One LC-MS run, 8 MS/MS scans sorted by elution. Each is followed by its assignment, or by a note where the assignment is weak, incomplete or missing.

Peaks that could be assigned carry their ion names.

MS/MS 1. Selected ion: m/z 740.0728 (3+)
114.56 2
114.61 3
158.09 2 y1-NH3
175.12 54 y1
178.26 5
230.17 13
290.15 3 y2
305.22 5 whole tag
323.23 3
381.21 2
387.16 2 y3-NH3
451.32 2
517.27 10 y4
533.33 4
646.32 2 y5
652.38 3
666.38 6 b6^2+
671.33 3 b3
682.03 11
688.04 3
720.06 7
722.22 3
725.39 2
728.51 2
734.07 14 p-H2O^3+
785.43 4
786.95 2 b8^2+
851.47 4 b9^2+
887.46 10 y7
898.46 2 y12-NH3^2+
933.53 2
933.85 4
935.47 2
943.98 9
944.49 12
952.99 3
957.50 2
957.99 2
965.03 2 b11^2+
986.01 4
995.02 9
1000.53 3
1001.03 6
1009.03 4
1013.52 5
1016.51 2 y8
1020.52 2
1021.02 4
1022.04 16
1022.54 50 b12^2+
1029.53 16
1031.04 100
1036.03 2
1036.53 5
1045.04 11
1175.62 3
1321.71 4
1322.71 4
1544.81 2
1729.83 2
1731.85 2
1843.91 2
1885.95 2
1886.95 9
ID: (tmtpro)-TNEK(tmtpro)VELQELNDR + a sodium ion in place of a proton (+21.982 Da) (site open)
Reliability: highly likely
Precursor neutral mass: 2217.197 Da

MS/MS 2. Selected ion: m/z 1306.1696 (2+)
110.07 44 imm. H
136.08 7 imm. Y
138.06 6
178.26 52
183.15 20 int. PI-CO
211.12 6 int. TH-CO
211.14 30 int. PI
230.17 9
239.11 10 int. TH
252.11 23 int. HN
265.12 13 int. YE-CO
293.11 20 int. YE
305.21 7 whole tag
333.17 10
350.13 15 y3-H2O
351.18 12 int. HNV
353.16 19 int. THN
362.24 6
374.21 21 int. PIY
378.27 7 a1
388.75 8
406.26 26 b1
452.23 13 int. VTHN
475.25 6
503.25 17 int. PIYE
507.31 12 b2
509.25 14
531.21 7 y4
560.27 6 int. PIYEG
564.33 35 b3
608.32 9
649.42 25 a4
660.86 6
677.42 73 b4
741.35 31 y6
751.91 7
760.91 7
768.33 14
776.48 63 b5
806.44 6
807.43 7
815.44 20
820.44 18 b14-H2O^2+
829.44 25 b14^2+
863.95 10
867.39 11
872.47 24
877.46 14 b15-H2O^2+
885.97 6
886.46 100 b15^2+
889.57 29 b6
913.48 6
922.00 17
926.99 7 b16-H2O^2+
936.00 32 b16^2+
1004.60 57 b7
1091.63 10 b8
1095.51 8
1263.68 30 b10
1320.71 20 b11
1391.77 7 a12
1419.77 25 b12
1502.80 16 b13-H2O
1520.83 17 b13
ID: (tmtpro)-TTGIVLDSGDGVTHNVPIYEGY
Reliability: almost certain
Formula: C110[13C]7H180N26[15N]2O39 | Explained intensity: 78% | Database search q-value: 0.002 | Precursor neutral mass: 2610.325 Da | Specificity: one end was not made by the enzyme | Stretches of unproven order: G9-D10, P17-I18, Y19-Y22

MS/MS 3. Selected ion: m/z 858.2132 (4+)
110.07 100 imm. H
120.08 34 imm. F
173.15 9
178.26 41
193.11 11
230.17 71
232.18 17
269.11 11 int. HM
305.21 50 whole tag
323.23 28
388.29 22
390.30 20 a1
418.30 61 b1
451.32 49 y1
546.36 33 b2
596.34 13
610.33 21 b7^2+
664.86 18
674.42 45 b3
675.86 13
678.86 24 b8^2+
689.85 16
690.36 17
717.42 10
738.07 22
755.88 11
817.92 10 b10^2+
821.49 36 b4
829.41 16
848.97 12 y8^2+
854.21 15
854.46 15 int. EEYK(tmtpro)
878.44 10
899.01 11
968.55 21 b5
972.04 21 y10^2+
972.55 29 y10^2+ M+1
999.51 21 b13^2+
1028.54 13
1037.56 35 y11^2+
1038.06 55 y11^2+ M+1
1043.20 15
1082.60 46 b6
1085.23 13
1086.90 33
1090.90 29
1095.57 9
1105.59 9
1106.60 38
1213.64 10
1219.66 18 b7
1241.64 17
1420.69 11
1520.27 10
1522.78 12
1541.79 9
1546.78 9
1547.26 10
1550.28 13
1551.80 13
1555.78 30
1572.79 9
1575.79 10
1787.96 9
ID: (tmtpro)-LQQFFNHHMFVLEQEEYK(tmtpro)K(tmtpro) with a sodium ion in place of a proton (+21.982 Da); the site is not settled
Reliability: highly likely
Precursor neutral mass: 3428.824 Da

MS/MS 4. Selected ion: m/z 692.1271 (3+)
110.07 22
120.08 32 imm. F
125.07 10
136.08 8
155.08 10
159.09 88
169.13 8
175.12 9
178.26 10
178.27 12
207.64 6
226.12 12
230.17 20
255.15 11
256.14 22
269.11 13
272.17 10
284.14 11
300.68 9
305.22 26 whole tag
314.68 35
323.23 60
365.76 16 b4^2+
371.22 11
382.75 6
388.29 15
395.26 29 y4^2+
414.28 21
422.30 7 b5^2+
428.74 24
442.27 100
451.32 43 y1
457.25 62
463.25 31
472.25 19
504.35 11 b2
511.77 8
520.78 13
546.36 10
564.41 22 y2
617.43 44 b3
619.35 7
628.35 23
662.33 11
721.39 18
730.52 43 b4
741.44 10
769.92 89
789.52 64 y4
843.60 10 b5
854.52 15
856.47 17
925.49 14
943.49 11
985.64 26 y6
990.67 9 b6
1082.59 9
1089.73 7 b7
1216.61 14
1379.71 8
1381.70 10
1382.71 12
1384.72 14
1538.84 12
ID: K(tmtpro)AIIIFVPVPQLK(tmtpro)
Reliability: highly likely
Formula: C89[13C]14H174N18[15N]4O21 | Explained intensity: 28% | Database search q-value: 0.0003 | Precursor neutral mass: 2073.359 Da | Stretches of unproven order: K1-A2, P8-V9, P10-Q11

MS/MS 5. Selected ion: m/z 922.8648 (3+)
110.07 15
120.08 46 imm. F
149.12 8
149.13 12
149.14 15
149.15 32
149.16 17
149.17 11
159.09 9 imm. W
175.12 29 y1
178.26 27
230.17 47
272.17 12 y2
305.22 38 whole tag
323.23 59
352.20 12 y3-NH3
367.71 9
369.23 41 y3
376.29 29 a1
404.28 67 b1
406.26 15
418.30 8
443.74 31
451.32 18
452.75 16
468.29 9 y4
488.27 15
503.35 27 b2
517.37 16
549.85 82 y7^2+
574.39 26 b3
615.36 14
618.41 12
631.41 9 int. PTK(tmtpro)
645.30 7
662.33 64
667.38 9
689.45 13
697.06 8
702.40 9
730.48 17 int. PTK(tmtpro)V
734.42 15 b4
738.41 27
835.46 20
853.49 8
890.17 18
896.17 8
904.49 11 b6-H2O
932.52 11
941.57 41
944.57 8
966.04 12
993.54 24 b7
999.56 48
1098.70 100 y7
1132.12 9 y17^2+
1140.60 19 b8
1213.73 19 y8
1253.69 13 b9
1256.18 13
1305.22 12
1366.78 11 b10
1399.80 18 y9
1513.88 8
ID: (tmtpro)-VVAC(cam)TSAFLLWDPTK(tmtpro)VPPR via the M+1 peak
Reliability: almost certain
Formula: C116[13C]14H207N27[15N]4O32S | Explained intensity: 48% | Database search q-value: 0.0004 | Precursor neutral mass: 2765.573 Da (M+1 peak) | Stretches of unproven order: T5-A7, P13-K15

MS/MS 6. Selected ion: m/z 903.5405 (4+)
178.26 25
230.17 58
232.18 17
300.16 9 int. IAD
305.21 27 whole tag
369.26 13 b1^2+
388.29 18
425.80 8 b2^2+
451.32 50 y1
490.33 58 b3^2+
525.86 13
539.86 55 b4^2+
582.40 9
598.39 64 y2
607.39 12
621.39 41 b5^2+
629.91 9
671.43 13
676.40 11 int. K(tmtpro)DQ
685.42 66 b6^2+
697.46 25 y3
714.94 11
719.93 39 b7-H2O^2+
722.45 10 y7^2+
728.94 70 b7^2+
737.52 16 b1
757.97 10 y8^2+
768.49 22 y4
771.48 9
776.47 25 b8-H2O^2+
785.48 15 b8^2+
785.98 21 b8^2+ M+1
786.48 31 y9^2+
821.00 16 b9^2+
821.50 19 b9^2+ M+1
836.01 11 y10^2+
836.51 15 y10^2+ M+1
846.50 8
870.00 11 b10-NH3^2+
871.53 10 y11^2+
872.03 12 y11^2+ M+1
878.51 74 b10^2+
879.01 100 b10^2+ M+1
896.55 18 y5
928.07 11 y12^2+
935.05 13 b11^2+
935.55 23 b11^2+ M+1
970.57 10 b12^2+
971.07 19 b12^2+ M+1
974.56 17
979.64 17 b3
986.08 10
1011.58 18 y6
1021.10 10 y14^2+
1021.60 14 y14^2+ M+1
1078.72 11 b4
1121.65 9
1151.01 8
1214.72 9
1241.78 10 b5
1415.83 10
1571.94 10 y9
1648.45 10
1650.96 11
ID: (tmtpro)-K(tmtpro)LEVYQSIADLAVGAK(tmtpro)DQAVFK(tmtpro) via the M+1 peak
Reliability: almost certain
Formula: C141[13C]28H277N31[15N]8O45 | Explained intensity: 80% | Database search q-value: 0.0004 | Precursor neutral mass: 3610.133 Da (M+1 peak) | Stretches of unproven order: none

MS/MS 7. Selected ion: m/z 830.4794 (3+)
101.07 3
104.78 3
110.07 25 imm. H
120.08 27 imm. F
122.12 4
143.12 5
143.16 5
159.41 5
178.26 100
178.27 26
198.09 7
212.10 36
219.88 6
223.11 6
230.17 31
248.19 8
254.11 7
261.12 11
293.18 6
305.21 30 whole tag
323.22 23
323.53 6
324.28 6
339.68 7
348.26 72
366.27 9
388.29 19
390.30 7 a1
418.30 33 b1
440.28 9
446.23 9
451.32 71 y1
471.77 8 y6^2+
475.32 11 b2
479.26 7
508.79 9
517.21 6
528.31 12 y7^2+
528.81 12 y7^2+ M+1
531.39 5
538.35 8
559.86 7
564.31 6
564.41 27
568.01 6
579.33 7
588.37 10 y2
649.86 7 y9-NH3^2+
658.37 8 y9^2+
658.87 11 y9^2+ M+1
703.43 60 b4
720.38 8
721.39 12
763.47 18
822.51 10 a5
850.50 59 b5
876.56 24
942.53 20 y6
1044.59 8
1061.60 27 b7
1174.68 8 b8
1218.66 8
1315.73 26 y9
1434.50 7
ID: (tmtpro)-LGLDFPNLPYLID(-h2o)GSHK(tmtpro)
Reliability: about even
Alternatives: (tmtpro)-LGLDFPNLPYLIDGS(-h2o)HK(tmtpro) [less likely]
These differ only in where the modification sits.
Precursor neutral mass: 2488.416 Da

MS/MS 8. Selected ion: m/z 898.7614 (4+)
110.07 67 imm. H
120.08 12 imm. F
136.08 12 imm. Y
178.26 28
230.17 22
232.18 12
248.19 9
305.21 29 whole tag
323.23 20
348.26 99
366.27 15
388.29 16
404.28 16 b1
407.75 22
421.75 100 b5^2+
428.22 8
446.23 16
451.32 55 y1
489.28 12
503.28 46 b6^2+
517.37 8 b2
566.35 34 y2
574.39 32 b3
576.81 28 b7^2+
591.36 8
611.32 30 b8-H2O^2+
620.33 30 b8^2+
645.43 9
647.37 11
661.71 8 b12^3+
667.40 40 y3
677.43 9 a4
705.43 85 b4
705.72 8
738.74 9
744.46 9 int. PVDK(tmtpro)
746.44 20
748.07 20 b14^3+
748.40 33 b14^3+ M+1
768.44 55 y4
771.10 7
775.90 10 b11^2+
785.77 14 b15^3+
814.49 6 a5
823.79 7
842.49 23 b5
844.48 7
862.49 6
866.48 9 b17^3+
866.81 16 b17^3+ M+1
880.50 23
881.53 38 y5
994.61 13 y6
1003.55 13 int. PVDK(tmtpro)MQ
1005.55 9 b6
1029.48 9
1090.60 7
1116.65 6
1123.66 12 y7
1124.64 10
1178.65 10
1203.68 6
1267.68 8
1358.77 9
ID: (tmtpro)-VIGMHYFSPVDK(tmtpro)MQLLEIITTDK(tmtpro) via the M+1 peak
Reliability: highly likely
Formula: C146[13C]21H271N31[15N]6O44S2 | Explained intensity: 67% | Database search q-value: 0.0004 | Precursor neutral mass: 3591.016 Da (M+1 peak) | Stretches of unproven order: P9-D11, M13-Q14

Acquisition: Sample source (organism): Mus musculus. Experimental condition: material: heart. The proteins underwent trypsin digestion. Peptides were fragmented with HCD and the spectra were recorded on Orbitrap Fusion Lumos.